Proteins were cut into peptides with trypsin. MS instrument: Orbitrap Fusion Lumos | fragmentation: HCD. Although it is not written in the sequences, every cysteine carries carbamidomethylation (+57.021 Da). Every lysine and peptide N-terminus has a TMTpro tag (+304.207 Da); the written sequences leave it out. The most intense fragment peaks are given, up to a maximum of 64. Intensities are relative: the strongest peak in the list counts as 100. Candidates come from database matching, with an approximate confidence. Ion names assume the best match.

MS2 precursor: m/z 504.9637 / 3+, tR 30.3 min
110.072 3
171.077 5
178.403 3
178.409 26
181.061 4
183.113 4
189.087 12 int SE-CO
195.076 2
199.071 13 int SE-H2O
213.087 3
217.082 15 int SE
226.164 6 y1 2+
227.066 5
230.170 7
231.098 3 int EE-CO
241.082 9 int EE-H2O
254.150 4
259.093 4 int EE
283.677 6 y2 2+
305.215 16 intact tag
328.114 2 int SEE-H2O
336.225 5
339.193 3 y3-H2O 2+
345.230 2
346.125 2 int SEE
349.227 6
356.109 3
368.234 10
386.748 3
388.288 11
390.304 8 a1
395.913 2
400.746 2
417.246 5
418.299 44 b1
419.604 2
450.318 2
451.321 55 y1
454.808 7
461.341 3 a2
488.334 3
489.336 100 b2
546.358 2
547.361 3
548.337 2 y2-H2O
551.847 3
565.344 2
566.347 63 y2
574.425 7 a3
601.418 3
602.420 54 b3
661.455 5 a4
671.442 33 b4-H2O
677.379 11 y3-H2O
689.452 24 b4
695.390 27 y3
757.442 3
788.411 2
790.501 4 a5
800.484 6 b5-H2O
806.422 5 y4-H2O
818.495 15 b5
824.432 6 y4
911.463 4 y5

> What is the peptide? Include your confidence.
* LALSEEDK 99%

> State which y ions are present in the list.
y1, y2, y3, y4 and y5.

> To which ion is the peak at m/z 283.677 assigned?
The ion y2 2+ gives the peak at m/z 283.677; it corresponds to the last 2 residues (DK), charge 2+.

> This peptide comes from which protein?
Fatty acyl-CoA reductase 1 (FAR1, Q8WVX9), residues 91 to 98.